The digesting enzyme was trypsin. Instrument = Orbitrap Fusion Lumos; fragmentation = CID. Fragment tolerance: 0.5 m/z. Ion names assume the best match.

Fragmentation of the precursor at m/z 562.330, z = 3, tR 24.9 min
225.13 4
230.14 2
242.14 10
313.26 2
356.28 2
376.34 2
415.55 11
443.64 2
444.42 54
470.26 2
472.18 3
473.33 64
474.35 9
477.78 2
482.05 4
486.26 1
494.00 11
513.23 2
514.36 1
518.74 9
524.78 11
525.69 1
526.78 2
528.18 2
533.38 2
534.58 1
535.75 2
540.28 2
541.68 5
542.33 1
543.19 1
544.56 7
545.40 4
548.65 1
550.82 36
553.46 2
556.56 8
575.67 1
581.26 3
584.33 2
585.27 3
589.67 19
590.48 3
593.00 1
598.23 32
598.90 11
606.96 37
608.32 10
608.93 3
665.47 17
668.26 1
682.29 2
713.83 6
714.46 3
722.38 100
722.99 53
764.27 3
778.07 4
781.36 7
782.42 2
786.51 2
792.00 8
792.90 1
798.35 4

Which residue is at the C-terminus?
K, that is, lysine.

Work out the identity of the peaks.
722.38  y9(2+)
473.33  y2
444.42  y4(2+) or y8(3+)
606.96  b9(2+)
550.82  y6(2+)
665.47  y8(2+)
524.78  y10(3+)
494.00  y5(2+)
242.14  b2
608.32  y7(2+)
474.35  y2 13C
556.56  parent-H2O(3+)
798.35  b7
225.13  b2-NH3
585.27  b5
376.34  y1
786.51  y10(2+)
470.26  b4

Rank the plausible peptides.
IQNNDNVGK[+229.1629]PK[+229.1629] (almost certain, 99%)

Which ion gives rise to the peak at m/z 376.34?
The ion y1 accounts for m/z 376.34: the last residue (K), charge 1+.